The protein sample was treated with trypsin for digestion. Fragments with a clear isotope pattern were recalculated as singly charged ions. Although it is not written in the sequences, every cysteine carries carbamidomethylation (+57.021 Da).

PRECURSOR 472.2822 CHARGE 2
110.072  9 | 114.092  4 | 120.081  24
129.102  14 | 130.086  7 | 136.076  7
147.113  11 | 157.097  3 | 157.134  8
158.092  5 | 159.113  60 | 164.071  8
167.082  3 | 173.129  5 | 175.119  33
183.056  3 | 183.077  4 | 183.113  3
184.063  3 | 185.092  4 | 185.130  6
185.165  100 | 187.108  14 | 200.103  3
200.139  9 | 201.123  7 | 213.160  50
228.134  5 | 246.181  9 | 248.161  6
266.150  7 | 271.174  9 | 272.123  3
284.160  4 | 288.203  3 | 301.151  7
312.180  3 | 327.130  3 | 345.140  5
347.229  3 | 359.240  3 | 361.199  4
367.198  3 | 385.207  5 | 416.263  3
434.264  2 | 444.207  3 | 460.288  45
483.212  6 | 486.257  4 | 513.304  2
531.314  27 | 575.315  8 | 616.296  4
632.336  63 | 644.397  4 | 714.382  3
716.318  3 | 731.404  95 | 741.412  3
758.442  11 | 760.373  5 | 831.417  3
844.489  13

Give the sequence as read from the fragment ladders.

Precursor at m/z 472.2822 and 2+, hence neutral mass 942.550 Da.

Here is the y series, read from the C-terminus and starting from water plus a proton (19.018):
y1 175.119: +156.101 = R
y2 288.203: +113.084 = L/I
y3 359.240: +71.037 = A
y4 460.288: +101.048 = T
y5 575.315: +115.027 = D
y6 632.336: +57.021 = G
y7 731.404: +99.068 = V
y8 844.489: +113.085 = L/I
MH+ minus the last y ion: 99.07 = V

This spectrum was matched to VLVGDTAIR, which has a computed mass of 942.550 Da. Note that the steps do not separate L from I.

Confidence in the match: 0.99
Peak assignments:
185.17 a2
731.40 y7
632.34 y6
213.16 b2
460.29 y4
175.12 y1
129.10 VG-CO internal
844.49 y8
271.17 y2-NH3
575.32 y5
157.13 AI-CO internal
185.13 AI internal
158.09 y1-NH3
345.14 GDTA internal
385.21 LVGD internal
714.38 y7-NH3
359.24 y3
157.10 VG internal
288.20 y2
272.12 VGD internal